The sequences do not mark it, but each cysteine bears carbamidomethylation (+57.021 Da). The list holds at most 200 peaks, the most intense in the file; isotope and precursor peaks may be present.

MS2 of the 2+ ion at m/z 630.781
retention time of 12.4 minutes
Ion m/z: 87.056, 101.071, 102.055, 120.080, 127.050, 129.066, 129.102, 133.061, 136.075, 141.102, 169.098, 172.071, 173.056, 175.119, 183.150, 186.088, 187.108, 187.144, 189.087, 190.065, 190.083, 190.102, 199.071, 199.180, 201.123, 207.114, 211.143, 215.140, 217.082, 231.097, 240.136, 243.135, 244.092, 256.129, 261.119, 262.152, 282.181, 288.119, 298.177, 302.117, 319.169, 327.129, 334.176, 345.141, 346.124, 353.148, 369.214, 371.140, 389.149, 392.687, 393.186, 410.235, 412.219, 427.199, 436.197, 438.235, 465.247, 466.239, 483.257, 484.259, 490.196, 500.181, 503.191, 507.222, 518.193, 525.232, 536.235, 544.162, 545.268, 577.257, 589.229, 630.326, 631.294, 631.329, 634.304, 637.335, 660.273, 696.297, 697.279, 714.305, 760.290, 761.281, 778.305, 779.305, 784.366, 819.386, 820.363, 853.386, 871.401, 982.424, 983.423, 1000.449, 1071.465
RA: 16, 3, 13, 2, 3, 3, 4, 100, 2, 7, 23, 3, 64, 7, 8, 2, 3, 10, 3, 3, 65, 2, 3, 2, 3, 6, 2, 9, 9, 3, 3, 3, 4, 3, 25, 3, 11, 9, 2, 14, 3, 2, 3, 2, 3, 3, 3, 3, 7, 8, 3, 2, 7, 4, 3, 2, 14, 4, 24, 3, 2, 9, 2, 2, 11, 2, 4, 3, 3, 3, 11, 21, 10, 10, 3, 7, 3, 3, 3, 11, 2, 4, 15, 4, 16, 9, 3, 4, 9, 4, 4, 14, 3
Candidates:
1. APISNPGM(+15.99)SEAGN 0.99
Mods: oxidation on M8
Chemical formula: C50H81N15O21S
Explained intensity: 73%
Bonds covered: 10 of 12
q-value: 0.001
Species: Homo sapiens
Precursor neutral mass: 1259.547 Da
Annotation: 87.056 [imm. N], 101.071 [int(AG-CO)], 102.055 [imm. E], 129.066 [int(AG)], 133.061 [y1], 141.102 [a2], 169.098 [b2], 172.071 [y2-H2O], 173.056 [y2-NH3], 183.150 [int(PI-CO)], 189.087 [int(SE-CO)], 190.083 [y2], 199.071 [int(SE-H2O)], 201.123 [int(IS)], 211.143 [int(PI)], 217.082 [int(SE)], 244.092 [y3-NH3], 261.119 [y3], 282.181 [b3], 288.119 [int(SEA)], 298.177 [int(PIS)], 302.117 [int(PGM(+15.99))], 345.141 [int(SEAG)], 369.214 [b4], 389.149 [int(PGM(+15.99)S)], 412.219 [int(PISN)], 465.247 [b5-H2O], 483.257 [b5], 484.259 [b5 13C], 518.193 [int(PGM(+15.99)SE)], 589.229 [int(PGM(+15.99)SEA)], 637.335 [b7], 714.305 [y8-CH4SO], 760.290 [y8-H2O], 761.281 [y8-NH3], 778.305 [y8], 779.305 [y8 13C], 784.366 [b8], 853.386 [b9-H2O], 871.401 [b9], 982.424 [b10-H2O], 983.423 [b10-H2O 13C], 1000.449 [b10]

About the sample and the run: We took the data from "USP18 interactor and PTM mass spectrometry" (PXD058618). Taxonomy: Homo sapiens. Sample details: strain: HEK293T; material: cells (immunoprecipitate gel band); extract: anti-FLAG immunoprecipitation. The digesting enzyme was trypsin. Spectra were acquired by HCD fragmentation; the instrument was Q Exactive HF.